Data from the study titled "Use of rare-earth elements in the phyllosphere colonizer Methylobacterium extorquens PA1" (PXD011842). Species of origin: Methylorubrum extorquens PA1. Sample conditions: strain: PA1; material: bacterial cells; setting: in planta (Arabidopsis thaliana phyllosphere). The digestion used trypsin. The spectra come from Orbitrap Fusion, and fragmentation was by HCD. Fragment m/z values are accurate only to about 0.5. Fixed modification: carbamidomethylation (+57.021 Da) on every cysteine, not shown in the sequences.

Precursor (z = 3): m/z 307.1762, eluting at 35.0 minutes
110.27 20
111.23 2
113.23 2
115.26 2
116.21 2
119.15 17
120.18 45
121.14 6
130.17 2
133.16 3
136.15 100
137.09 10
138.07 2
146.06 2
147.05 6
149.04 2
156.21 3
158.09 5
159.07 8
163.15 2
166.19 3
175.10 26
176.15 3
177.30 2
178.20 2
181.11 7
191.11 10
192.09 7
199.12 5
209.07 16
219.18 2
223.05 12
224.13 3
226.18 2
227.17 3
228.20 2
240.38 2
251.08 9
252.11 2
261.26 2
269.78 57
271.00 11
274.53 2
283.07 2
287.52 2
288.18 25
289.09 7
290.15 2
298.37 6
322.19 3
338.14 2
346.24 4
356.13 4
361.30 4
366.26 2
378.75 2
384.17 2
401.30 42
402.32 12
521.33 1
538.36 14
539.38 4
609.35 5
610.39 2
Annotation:
175.10  y1
288.18  y2
401.30  y3
538.36  y4
269.78  y4(2+)
609.35  y5
158.09  y1-NH3
251.08  b4-H2O(2+)
120.18  immonium F
136.15  immonium Y
402.32  y3 13C
539.38  y4 13C
610.39  y5 13C
Leading candidate: YFAHILR
Reliability: 99%
Calculated mass: 918.5076 Da | Precursor mass error: -0.9 ppm | Explained intensity: 60% | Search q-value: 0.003 | Precursor neutral mass: 918.507 Da | Order not shown by the fragments: Y1-F2